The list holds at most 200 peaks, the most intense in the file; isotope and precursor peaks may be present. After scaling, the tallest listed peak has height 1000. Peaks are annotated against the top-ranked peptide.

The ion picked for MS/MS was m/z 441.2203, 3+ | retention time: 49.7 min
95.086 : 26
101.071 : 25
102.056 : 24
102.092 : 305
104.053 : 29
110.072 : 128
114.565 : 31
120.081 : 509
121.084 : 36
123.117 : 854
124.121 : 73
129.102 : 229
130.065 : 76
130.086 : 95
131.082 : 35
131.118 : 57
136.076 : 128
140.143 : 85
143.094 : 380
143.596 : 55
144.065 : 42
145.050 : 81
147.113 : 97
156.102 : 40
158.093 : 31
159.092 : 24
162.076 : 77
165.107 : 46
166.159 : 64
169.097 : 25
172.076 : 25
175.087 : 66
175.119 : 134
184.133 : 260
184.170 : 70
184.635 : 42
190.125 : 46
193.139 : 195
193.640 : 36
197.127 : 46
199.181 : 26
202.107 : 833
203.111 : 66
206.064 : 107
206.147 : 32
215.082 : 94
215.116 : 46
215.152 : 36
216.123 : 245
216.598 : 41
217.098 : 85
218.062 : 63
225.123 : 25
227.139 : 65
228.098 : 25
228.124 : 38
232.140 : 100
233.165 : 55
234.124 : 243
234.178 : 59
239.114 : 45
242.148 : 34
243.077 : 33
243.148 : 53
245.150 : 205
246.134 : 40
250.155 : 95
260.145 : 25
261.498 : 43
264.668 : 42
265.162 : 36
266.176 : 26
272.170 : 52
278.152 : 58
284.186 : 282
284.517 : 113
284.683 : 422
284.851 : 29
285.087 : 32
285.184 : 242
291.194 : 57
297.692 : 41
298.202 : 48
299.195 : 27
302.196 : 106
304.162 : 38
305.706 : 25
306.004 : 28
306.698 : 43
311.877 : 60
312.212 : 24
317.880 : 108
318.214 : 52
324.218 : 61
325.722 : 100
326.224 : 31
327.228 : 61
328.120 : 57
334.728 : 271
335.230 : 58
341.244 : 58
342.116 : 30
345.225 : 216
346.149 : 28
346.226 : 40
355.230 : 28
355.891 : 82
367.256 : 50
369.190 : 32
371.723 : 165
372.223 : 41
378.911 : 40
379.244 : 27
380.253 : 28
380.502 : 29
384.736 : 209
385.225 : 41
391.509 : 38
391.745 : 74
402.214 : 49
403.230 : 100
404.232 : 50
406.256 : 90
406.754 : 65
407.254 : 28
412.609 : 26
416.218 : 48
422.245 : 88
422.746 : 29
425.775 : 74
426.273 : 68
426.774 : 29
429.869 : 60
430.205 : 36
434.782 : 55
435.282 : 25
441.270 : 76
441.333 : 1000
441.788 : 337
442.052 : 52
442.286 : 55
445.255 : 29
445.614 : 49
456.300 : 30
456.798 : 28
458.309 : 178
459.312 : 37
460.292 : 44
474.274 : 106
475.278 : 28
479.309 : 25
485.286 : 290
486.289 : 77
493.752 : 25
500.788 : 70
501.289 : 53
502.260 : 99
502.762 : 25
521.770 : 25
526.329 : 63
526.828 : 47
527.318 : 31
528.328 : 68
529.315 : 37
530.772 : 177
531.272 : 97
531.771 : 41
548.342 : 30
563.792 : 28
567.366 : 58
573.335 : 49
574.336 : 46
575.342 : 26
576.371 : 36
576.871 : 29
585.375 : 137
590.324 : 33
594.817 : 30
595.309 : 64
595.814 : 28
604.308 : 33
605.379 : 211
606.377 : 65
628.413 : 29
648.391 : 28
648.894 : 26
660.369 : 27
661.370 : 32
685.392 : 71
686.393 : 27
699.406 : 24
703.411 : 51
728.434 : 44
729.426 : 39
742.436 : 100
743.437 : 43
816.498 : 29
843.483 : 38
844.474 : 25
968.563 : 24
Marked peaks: 110.072 immonium H, 120.081 immonium F, 121.084 immonium F iso1, 158.093 y1-NH3, 175.119 y1, 215.116 y2-NH3, 232.140 y2, 234.124 a2, 345.225 y3, 346.226 y3 iso1, 371.723 y6²⁺, 372.223 y6²⁺ iso1, 422.245 y7²⁺, 422.746 y7²⁺ iso1, 458.309 y4, 459.312 y4 iso1, 493.752 y8-NH3²⁺, 502.260 y8²⁺, 502.762 y8²⁺ iso1, 521.770 y9-H2O²⁺, 530.772 y9²⁺, 531.272 y9²⁺ iso1, 531.771 y9²⁺ iso2, 604.308 y10²⁺, 605.379 y5, 606.377 y5 iso1, 742.436 y6, 743.437 y6 iso1, 843.483 y7
Ranking: {"NFGC(+57.02)THFIIGR": 0.99}
Formula: C59H88N18O15S
Error: -0.5 ppm
Intensity explained: 17%
From protein: sulfate adenylyltransferase (ATS, D8LRL3)
Position in protein: 342-352

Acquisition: organism=Ectocarpus siliculosus. Sample conditions: strain: Ec32; material: histones from isolated nuclei; extract: acid-extracted histones, SDS-PAGE gel band, protease digest. The peptides result from digestion with trypsin. Fragmentation by HCD; spectra measured on Q Exactive HF-X.